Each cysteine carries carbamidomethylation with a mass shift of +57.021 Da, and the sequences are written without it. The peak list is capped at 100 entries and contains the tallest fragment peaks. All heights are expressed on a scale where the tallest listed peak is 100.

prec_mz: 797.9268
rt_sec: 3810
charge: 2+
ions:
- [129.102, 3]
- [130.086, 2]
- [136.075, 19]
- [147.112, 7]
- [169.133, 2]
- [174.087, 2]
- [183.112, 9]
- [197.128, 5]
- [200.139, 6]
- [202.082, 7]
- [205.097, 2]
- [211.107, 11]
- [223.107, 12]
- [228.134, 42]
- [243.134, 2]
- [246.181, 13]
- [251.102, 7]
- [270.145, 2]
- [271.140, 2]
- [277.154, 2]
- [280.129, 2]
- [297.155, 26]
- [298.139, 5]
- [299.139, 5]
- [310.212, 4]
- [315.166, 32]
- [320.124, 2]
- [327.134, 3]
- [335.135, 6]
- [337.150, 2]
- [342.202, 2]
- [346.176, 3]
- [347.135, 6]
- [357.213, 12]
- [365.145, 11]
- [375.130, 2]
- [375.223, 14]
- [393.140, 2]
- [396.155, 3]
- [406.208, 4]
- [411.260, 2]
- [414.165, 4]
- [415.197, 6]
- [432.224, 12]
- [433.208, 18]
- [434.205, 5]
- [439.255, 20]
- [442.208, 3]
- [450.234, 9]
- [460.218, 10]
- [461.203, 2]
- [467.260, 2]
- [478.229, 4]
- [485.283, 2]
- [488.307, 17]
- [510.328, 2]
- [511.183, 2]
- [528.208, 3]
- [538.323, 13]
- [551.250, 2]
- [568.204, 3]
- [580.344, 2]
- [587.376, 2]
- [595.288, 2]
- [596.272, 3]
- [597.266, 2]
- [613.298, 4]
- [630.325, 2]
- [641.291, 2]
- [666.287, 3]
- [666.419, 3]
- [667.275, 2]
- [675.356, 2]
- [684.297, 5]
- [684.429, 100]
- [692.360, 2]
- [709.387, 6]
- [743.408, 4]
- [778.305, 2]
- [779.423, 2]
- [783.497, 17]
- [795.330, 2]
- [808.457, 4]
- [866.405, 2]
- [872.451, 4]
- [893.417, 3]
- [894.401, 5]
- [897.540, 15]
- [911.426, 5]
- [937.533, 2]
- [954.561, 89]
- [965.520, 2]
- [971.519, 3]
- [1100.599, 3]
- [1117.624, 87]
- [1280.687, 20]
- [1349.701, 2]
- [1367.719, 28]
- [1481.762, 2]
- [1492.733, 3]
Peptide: LNSYYGNVPVIEVK
Confidence: 0.99
PTMs: none; Precursor error: -0.8 ppm; Matched intensity: 84%; From protein: Putative pre-mRNA-splicing factor ATP-dependent RNA helicase DHX32 (DHX32, Q7L7V1); Residues: 225-238; Taxon: Homo sapiens
Matched peaks: y6 684.429; y9 954.561; y10 1117.624; b2 228.134; b3 315.166; y12 1367.719; b3-H2O 297.155; y11 1280.687; internal PVIE 439.255; imm. Y 136.075; y4 488.307; y7 783.497; y8 897.540; y3 375.223; internal PVIEV 538.323; y2 246.181; internal SY-CO 223.107; y3-H2O 357.213; b2-NH3 211.107; internal NSY 365.145; b4-H2O 460.218; a4 450.234; y1 147.112; internal NS 202.082; internal SY 251.102; a2 200.139; internal NSY-H2O 347.135; internal YGN 335.135; internal YGNV 434.205; internal YY-CO 299.139; internal VP 197.128; b8 911.426; b8-NH3 894.401; b3-NH3 298.139; internal PVI 310.212; internal SYY 414.165; a5 613.298; b4 478.229; y1-H2O 129.102; internal YY 327.134; y10-NH3 1100.599; internal SYY-H2O 396.155; internal NSYY 528.208; b8-H2O 893.417; y6-H2O 666.419; y1-NH3 130.086; y13 1481.762; y12-H2O++ 675.356; b7-NH3 795.330; internal IE 243.134; b5 641.291; y9-NH3 937.533; internal VP-CO 169.133; y12-H2O 1349.701; internal GNV 271.140; b4-NH3 461.203; y5 587.376; internal VIE 342.202; internal NS-CO 174.087

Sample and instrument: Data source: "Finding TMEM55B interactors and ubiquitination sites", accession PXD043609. Sample from Homo sapiens. Experimental condition: strain: U2OS; material: cells; genotype: overexpression of TMEM55B-GFP; extract: GFP immunoprecipitation, gel bands. The protease here was trypsin. Tandem mass spectra were obtained on Orbitrap Fusion Lumos by means of HCD fragmentation.